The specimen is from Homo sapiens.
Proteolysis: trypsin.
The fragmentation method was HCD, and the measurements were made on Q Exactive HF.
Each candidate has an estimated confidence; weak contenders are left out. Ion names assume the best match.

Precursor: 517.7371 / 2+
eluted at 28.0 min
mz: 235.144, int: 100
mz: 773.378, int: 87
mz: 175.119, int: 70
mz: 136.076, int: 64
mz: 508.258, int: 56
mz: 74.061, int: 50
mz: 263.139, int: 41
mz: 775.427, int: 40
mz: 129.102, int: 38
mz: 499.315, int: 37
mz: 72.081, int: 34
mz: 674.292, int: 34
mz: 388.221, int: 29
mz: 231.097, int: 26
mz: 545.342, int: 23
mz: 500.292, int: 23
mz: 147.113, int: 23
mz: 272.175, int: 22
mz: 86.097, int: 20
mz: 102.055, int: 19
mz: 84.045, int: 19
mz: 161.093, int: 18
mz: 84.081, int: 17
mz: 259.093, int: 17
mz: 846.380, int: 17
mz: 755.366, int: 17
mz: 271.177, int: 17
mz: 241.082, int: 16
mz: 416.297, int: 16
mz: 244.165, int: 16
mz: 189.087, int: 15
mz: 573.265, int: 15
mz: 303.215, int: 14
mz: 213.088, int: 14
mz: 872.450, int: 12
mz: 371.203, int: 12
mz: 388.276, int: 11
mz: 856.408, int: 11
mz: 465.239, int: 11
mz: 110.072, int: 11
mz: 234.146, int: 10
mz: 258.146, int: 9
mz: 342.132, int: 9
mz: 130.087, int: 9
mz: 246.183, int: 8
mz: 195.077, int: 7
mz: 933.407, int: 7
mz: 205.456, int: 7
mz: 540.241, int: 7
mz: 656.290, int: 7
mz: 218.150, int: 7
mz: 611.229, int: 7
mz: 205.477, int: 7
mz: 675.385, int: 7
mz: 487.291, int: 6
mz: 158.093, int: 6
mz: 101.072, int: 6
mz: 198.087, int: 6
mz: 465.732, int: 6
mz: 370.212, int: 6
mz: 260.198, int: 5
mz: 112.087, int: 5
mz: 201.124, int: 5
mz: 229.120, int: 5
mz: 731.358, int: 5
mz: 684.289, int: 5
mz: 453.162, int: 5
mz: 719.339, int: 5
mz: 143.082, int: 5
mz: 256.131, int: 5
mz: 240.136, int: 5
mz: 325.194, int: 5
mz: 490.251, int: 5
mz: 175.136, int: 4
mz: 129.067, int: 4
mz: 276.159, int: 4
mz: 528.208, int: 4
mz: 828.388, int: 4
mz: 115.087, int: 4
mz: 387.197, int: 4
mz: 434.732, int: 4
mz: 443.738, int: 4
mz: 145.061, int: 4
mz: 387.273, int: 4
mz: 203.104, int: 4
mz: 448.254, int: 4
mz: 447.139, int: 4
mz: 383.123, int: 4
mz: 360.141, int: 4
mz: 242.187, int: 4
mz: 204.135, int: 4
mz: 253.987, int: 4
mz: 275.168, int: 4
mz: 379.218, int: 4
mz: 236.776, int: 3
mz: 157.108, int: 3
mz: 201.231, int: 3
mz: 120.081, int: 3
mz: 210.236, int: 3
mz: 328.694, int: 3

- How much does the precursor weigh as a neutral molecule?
  Computed: 1033.460 Da. Method: (m/z − 1.00728) × 2.

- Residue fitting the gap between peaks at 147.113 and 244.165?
  The gap comes to 97.052. The residue that fits is proline (P), residue mass 97.053.

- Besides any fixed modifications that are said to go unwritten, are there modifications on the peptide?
  Nope.

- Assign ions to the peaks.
  147.113 → y1 +K
244.165 → y2 +P
388.221 → y4 +GS
487.291 → y5 +V
731.358 → y7 +DE
846.380 → y8 +D
933.407 → y9 +S
189.087 → b2 +TS
129.102 → y1-H2O
130.087 → y1-NH3
370.212 → y4-H2O
235.144 → y5-H2O++
828.388 → y8-H2O
74.061 → a1
161.093 → a2
447.139 → internal-SDDE
72.081 → imm(V)
84.045 → imm(E-H2O)
84.081 → imm(K-NH3)
102.055 → imm(E)

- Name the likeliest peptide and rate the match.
  TSDDEVGSPK - secure

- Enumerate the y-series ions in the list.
  y1, y2, y4, y5, y7, y8 and y9.

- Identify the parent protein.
  Aftiphilin (AFTPH, Q6ULP2), residues 375 to 384.